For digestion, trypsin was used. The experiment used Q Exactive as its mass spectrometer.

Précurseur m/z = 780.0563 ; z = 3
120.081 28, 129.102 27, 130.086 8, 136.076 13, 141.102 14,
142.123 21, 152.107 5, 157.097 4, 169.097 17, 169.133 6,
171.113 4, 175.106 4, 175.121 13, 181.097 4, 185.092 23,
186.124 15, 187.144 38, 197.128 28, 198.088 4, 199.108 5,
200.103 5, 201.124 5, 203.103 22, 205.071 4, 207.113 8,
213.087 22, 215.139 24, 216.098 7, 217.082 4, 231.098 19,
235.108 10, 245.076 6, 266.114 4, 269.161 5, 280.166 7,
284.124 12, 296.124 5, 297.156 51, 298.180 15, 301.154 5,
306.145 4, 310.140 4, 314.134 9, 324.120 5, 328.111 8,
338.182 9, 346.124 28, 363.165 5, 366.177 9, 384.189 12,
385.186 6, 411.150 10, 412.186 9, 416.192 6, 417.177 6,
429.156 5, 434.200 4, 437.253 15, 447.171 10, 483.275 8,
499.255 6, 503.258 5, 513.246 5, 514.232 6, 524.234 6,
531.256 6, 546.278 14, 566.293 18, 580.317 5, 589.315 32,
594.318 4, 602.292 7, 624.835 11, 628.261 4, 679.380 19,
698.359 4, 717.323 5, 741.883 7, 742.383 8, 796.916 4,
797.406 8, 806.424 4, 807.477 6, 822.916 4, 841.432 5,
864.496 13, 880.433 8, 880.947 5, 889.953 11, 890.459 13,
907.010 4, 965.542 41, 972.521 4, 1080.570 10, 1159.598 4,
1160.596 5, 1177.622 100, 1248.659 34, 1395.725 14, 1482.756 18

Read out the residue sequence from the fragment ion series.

Taking the precursor at m/z 780.0563 with its charge of 3+, we get a neutral mass of 2337.147 Da.

y series, C-terminal residue first, counted from water plus a proton (19.018):
y1 175.121: +156.103 = R
y2 338.182: +163.061 = Y
y3 437.253: +99.071 = V
y4 566.293: +129.040 = E
y5 679.380: +113.087 = L/I
y6 807.477: +128.097 = K
y7 864.496: +57.019 = G
y8 965.542: +101.046 = T
y9 1080.570: +115.028 = D
y10 1177.622: +97.052 = P
y11 1248.659: +71.037 = A
y12 1395.725: +147.066 = F
y13 1482.756: +87.031 = S
The last y ion falls 855.40 short of MH+, which corresponds to a gap that this step does not resolve

Partial sequence: <gap 855.40>SFAPDTGKLEVYR. Mass does not tell L from I, so L stands for either.

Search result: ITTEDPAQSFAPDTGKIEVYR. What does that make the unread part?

Gap 855.40 -> ITTEDPAQ (855.397)
Whole peptide: calculated 2337.149 Da, measured 2337.147.

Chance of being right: 0.99
Identified fragments: {"y1": 175.121, "y2": 338.182, "y3": 437.253, "y4": 566.293, "y5": 679.380, "y6": 807.477, "y7": 864.496, "y8": 965.542, "y8(2+)": 483.275, "y9": 1080.570, "y10": 1177.622, "y10(2+)": 589.315, "y11": 1248.659, "y11(2+)": 624.835, "y12": 1395.725, "y13": 1482.756, "y13(2+)": 741.883, "y15(2+)": 841.432, "y16(2+)": 889.953, "b2": 215.139, "y10-17": 1160.596, "y14-17(2+)": 797.406, "y16-18(2+)": 880.947, "b2-18": 197.128, "b3-18": 298.180, "a2": 187.144, "internal PA-28": 141.102, "internal PA": 169.097, "internal TT-28": 175.106, "internal DP-28": 185.092, "internal GK": 186.124, "internal QS-18": 198.088, "internal AQ": 200.103, "internal TT": 203.103, "internal SF-28": 207.113, "internal DP": 213.087, "internal QS": 216.098, "internal DT": 217.082, "internal TE": 231.098, "internal SF": 235.108, "internal ED": 245.076, "internal DPA": 284.124, "internal PDT-18": 296.124, "internal PAQ": 297.156, "internal SFA": 306.145, "internal PDT": 314.134, "internal TED-18": 328.111, "internal TED": 346.124, "internal QSF": 363.165, "internal PAQS": 384.189, "internal DPAQ": 412.186, "internal AQSF": 434.200, "internal TTED": 447.171, "internal PAQSF": 531.256, "internal PAQSFA": 602.292, "F immonium": 120.081, "Y immonium": 136.076, "y13(2+) isotope": 742.383, "y16(2+) isotope": 890.459}